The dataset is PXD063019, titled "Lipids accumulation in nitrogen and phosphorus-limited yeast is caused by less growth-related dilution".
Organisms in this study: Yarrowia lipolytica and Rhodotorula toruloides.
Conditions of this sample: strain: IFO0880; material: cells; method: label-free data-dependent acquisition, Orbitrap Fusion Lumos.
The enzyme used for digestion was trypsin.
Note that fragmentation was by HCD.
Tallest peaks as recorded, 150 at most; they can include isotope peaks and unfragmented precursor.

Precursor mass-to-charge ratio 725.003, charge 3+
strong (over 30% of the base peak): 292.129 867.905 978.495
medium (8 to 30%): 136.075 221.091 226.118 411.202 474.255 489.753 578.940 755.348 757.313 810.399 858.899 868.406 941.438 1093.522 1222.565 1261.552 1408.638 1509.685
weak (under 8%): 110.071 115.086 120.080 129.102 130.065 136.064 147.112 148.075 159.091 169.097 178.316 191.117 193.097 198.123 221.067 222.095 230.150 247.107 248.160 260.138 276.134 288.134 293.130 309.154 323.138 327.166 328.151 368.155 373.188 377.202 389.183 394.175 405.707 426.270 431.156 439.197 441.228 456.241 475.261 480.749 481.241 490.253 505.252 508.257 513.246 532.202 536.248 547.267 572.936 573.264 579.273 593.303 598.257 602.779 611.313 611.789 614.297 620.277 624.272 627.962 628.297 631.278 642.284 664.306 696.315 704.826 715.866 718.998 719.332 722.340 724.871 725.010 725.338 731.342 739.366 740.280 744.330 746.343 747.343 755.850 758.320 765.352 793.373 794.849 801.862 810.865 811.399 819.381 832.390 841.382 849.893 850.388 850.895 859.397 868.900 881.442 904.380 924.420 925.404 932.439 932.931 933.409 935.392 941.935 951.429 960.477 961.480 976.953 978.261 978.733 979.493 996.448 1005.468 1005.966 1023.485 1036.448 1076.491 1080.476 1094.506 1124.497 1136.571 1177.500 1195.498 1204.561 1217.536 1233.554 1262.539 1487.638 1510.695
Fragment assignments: 110.071 [imm H], 120.080 [imm F], 129.102 [y1-H2O], 136.075 [imm Y], 147.112 [y1], 159.091 [imm W], 169.097 [internal-PA], 193.097 [a2], 198.123 [internal-PQ-CO], 221.091 [b2], 222.095 [b2 isotope], 226.118 [internal-PQ], 230.150 [y2-H2O], 248.160 [y2], 260.138 [internal-TW-CO], 276.134 [internal-GAF], 288.134 [internal-TW], 292.129 [b3], 293.130 [b3 isotope], 309.154 [internal-PQT-H2O], 327.166 [internal-PQT], 328.151 [internal-PET], 373.188 [internal-FPQ], 377.202 [y3], 405.707 [y7++], 411.202 [a4], 431.156 [internal-WED], 439.197 [b4], 441.228 [y8++], 456.241 [y4-H2O], 474.255 [y4], 475.261 [y4 isotope], 480.749 [y9-H2O++], 481.241 [y9-NH3++], 489.753 [y9++], 490.253 [y9++ isotope], 505.252 [internal-PAAQH], 508.257 [a5], 513.246 [internal-PQTW], 532.202 [internal-TWED], 536.248 [b5], 547.267 [y10++], 593.303 [y5-H2O], 602.779 [y11-H2O++], 611.313 [y5], 611.789 [y11++], 627.962 [y16+++], 628.297 [y16+++ isotope], 642.284 [internal-PQTWE], 664.306 [b6], 696.315 [y12-NH3++], 704.826 [y12++], 718.998 [parent-H2O+++], 719.332 [parent-H2O+++ isotope], 722.340 [y6-NH3], 739.366 [y6], 746.343 [y13-H2O++], 747.343 [b7-H2O], 755.348 [y13++], 755.850 [y13++ isotope], 757.313 [internal-PQTWED], 758.320 [internal-PQTWED isotope], 765.352 [b7], 793.373 [y7-NH3], 810.399 [y7], 810.865 [y14-NH3++], 811.399 [y7 isotope], 819.381 [y14++], 858.899 [y15-H2O++], 859.397 [y15-H2O++ isotope], 867.905 [y15++], 868.406 [y15++ isotope], 881.442 [y8], 932.439 [y16-H2O++], 941.438 [y16++], 941.935 [y16++ isotope], 951.429 [b8], 960.477 [y9-H2O], 961.480 [y9-H2O isotope], 976.953 [y17++], 978.495 [y9], 979.493 [y9 isotope], 1005.468 [y18++], 1005.966 [y18++ isotope], 1076.491 [y10-NH3], 1080.476 [b9], 1093.522 [y10], 1177.500 [b10-H2O], 1195.498 [b10], 1204.561 [y11-H2O], 1222.565 [y11], 1408.638 [y12], 1509.685 [y13], 1510.695 [y13 isotope]
Top candidate: YGAFPQTWEDPAAQHPETK, confident, 99%
Modifications: none; Share of listed intensity explained: 84%; Cleavages seen: 18 of 18